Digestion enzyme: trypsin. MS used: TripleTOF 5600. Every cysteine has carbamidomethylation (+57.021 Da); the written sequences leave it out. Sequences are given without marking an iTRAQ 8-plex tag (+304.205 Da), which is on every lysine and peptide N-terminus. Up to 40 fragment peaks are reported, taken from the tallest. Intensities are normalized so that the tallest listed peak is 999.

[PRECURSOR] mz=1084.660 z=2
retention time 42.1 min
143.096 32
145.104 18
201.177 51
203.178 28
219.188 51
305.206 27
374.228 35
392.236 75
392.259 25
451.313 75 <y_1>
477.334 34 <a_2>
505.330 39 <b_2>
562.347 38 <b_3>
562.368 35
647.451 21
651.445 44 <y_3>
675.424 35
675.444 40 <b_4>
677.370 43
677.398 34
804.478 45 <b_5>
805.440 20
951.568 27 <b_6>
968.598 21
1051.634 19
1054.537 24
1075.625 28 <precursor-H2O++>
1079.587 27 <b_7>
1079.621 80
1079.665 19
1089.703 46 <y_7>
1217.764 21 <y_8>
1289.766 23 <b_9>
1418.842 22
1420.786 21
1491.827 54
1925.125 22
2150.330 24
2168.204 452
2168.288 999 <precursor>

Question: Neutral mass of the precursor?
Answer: Subtract 1.00728 from the m/z and multiply the result by 2: 2167.305 Da.

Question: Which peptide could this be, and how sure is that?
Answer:
#1 SLGIEFQPLEVSLK [99%]

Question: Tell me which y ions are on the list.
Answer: y1, y3, y7 and y8.

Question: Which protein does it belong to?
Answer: NAD-dependent epimerase/dehydratase domain-containing protein (Ahy_B03g067632, A0A445A7F0), residues 300 to 313 (other genes whose proteins hold it: 1).

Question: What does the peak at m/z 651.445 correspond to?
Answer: Ion y_3 is the peak at m/z 651.445: the last 3 residues (SLK), charge 1+.